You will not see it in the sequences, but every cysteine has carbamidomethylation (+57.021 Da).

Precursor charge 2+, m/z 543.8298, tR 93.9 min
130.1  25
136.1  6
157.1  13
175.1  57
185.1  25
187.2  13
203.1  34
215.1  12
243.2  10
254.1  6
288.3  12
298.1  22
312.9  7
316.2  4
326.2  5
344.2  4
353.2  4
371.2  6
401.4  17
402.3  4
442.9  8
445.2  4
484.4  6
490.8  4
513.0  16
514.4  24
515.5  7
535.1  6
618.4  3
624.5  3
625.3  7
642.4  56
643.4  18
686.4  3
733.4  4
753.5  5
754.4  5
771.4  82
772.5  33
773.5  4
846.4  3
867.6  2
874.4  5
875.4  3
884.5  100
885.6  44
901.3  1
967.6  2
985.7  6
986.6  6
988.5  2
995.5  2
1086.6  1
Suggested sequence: TTLEQLLIR (almost certain, 99%)
Modified residues: none | Chemical formula: C48H87N13O15 | Theoretical neutral mass: 1085.6445 Da | Explained intensity: 79% | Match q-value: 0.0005 | From protein: Transformation/transcription domain-associated protein (trrap, A0A0R4ITC5) | Protein's organism: Danio rerio | Order not fixed by the main ion series: L7-R9
Fragment ions: y3 at 401.4, y4 at 514.4, y5 at 642.4, y6 at 771.4, y7 at 884.5, y7²⁺ at 442.9, y8 at 985.7, b2 at 203.1, b3 at 316.2, b4 at 445.2, b6 at 686.4, y1-H2O at 157.1, y5-H2O at 624.5, y5-NH3 at 625.3, y6-H2O at 753.5, y6-NH3 at 754.4, y7-NH3 at 867.6, y8-H2O at 967.6, b2-H2O at 185.1, b3-H2O at 298.1, y1 or a2 at 175.1, y2 or a3 at 288.3, y3+i at 402.3, y4+i at 515.5, y5+i at 643.4, y6+i at 772.5, y7+i at 885.6

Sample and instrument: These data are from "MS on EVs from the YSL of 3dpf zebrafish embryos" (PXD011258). Material from Danio rerio was analysed. The sample: material: extracellular vesicles. Proteolysis: trypsin. Instrument: LTQ Orbitrap, HCD. The fragment scans are low resolution (about ±0.5 m/z).